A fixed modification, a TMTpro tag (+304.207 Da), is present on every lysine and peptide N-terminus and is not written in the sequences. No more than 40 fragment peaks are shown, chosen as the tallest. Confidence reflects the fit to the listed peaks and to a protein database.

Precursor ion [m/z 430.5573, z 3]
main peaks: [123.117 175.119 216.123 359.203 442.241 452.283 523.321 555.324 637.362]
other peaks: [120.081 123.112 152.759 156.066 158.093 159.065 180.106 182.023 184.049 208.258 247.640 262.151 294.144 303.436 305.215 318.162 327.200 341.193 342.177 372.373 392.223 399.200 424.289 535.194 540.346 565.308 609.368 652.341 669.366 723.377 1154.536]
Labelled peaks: 175.12 (y1), 262.15 (y2), 359.20 (y3), 180.11 (y3++), 452.28 (b1), 523.32 (b2), 637.36 (b3), 158.09 (y1-NH3), 341.19 (y3-H2O), 342.18 (y3-NH3), 442.24 (y4-H3PO4), 555.32 (y5-H3PO4), 669.37 (y6-H3PO4), 424.29 (a1), 609.37 (a3), 120.08 (imm. F), 305.22 (tag ion)
Peptide: FANLT[Phospho]PSR
Conf.: firm
Alternatives: nothing close
Modifications: phosphorylation on T5
Calculated monoisotopic mass: 1288.6501 Da
Error: -0.1 ppm
Matched intensity: 60%
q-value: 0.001
Protein: Protein transport protein Sec16A (SEC16A, O15027)
Organism: Homo sapiens
Neutral mass: 1288.650 Da
Stretches of unproven order: L4-T5

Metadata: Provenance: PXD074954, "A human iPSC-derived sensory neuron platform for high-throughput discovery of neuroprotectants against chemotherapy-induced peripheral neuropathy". Species of origin: Homo sapiens. Cleavage enzyme: trypsin. Instrument: Orbitrap Ascend; fragmentation: HCD.